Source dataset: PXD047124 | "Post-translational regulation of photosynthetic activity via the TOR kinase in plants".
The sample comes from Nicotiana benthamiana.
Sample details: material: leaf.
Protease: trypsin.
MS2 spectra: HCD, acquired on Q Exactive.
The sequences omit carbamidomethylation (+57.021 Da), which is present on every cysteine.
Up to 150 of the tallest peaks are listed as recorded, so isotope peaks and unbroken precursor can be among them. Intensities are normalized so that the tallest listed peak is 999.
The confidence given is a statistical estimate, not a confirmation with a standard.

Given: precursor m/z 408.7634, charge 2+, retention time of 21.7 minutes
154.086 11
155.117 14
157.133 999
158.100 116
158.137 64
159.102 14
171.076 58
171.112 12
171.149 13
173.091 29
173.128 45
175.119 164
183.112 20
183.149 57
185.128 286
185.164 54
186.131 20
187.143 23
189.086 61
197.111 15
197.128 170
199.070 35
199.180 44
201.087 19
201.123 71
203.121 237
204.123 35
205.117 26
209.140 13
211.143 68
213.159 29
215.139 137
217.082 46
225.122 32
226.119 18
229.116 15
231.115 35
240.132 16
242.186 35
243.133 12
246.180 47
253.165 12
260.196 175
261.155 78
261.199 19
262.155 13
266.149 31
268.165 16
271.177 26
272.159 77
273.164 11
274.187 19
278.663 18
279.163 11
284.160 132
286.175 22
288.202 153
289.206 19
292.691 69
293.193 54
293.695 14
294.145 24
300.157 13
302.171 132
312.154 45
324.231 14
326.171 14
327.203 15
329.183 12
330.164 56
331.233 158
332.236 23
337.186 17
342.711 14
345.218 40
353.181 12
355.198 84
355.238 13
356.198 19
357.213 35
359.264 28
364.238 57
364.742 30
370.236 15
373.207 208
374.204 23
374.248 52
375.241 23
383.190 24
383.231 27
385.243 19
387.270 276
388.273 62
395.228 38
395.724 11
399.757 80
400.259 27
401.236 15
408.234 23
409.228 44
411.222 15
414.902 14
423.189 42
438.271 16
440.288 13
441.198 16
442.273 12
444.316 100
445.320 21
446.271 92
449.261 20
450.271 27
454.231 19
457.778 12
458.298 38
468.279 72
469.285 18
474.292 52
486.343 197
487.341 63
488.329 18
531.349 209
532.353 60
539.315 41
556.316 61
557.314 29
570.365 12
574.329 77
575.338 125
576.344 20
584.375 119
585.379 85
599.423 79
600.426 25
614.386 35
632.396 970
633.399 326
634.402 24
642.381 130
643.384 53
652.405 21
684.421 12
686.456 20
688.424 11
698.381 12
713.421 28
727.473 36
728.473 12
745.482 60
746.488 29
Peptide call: ALTSLALK
Reliability: very high
Chemical formula: C37H69N9O11; Explained intensity: 55%; Neutral mass: 815.512 Da; Order taken from the database: L7-K8
Annotated peaks:
- a2+, 157.133
- y6+, 632.396
- y6+ M+1, 633.399
- b2+, 185.128
- y5+, 531.349
- b4+, 373.207
- y2+, 260.196
- int. LT-H2O, 197.128
- y3+, 331.233
- int. LT, 215.139
- int. LTS, 302.171
- int. LTS-H2O, 284.160
- y4+, 444.316
- b4-H2O+, 355.198
- p-H2O++, 399.757
- int. SLA, 272.159
- b5-H2O+, 468.279
- int. SL, 201.123
- a2+ M+1, 158.137
- int. TS, 189.086
- y7+, 745.482
- y5+ M+1, 532.353
- int. TS-H2O, 171.076
- y7-H2O++, 364.238
- int. SL-CO, 173.128
- b6-H2O+, 539.315
- y7-H2O+, 727.473
- y2-H2O+, 242.186
- y6-H2O+, 614.386
- y7-H2O++ M+1, 364.742
- y7+ M+1, 746.488
- p-H2O++ M+1, 400.259
- y6+ M+2, 634.402
- y3+ M+1, 332.236
- int. LT-CO, 187.143
- b3+, 286.175
- b7-H2O+, 652.405
- y4+ M+1, 445.320
- int. SL-H2O, 183.112
- b2+ M+1, 186.131
- int. SLAL, 385.243
- y2+ M+1, 261.199
- b4-H2O+ M+1, 356.198
- b5-H2O+ M+1, 469.285
- b3-H2O+, 268.165
- y7-H2O+ M+1, 728.473
- int. SLA M+1, 273.164